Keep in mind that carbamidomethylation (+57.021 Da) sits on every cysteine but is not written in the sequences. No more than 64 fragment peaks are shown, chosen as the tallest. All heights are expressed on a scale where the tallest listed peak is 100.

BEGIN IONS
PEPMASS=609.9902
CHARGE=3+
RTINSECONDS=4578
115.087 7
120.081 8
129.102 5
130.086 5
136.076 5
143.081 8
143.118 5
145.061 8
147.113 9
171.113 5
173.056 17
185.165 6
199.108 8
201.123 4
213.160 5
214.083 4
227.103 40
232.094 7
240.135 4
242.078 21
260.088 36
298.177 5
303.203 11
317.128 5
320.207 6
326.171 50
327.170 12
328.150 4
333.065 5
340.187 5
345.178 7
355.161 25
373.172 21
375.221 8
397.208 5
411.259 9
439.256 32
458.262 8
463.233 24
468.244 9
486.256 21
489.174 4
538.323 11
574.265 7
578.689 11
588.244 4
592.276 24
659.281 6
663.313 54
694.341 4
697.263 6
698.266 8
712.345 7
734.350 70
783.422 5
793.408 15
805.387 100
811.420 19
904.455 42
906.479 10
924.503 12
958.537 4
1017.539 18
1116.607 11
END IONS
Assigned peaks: y(1) 147.113, y(3) 303.203, y(4) 463.233, y(5) 592.276, y(6) 663.313, y(7) 734.350, y(8) 805.387, y(9) 904.455, y(10) 1017.539, y(11) 1116.607, b(2) 173.056, b(3) 260.088, b(4) 373.172, b(5) 486.256, b(7) 712.345, b(8) 811.420, b(9) 924.503, y(1)-H2O 129.102, y(1)-NH3 130.086, y(5)-H2O 574.265, b(3)-H2O 242.078, b(4)-H2O 355.161, b(5)-H2O 468.244, b(7)-H2O 694.341, b(8)-H2O 793.408, a(2) 145.061, a(3) 232.094, a(4) 345.178, a(5) 458.262, a(8) 783.422, int(AA-CO) 115.087, int(AA) 143.081, int(VA-CO) 143.118, int(VA) 171.113, int(VL-CO) 185.165, int(PE-CO) 199.108, int(SL) 201.123, int(VL) 213.160, int(PE) 227.103, int(CGV) 317.128, int(PEV) 326.171, int(LPE) 340.187, int(SLLP) 411.259, int(LPEV) 439.256, int(PEVLV) 538.323
Likeliest peptide: DGSLLPEVLVAAAECGVK
ID confidence: firm
Calculated monoisotopic mass: 1826.9448 Da | Neutral mass: 1826.949 Da | Order not shown by the fragments: D1-G2, P6-E7, G16-V17

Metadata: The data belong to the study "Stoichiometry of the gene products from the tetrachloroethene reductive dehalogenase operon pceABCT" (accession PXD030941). The material is from Dehalobacter restrictus. Proteolysis: trypsin. Acquisition details: instrument Orbitrap Exploris 480, fragmentation HCD.